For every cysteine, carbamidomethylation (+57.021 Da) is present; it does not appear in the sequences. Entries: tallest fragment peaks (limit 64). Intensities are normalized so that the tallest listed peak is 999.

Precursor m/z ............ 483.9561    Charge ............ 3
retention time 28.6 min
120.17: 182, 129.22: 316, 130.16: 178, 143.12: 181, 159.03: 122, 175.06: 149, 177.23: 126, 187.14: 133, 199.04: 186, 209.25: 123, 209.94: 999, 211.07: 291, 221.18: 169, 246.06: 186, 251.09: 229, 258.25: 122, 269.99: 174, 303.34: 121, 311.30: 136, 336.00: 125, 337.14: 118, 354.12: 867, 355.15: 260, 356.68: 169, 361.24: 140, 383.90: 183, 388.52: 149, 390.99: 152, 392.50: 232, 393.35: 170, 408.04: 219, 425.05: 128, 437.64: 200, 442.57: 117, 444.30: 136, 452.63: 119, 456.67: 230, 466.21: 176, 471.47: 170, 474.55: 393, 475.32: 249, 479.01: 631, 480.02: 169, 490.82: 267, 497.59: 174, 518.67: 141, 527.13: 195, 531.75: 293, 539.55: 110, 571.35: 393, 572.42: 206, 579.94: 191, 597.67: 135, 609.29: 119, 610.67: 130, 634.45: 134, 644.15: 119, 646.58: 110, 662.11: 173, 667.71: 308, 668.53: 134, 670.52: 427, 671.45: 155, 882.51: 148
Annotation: 388.52 = y3 +LKK, 667.71 = y6 +AAH, 390.99 = y7++ +L, 571.35 = b5, 670.52 = b6 +V, 336.00 = b6++, 392.50 = b7++ +L, 129.22 = a1 or y1-H2O, 668.53 = y6 M+1, 671.45 = b6 M+1
Candidate: RVEADVLAAHLKK
Est. probability: 0.75

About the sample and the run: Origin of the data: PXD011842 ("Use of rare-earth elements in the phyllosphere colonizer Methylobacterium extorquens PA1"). This sample is of Methylorubrum extorquens PA1 origin. Conditions of this sample: strain: PA1; material: bacterial cells. Peptides were produced with trypsin as the protease. Peptides were fragmented with HCD and the spectra were recorded on Orbitrap Fusion. Expect fragment mass errors of up to 0.5 m/z.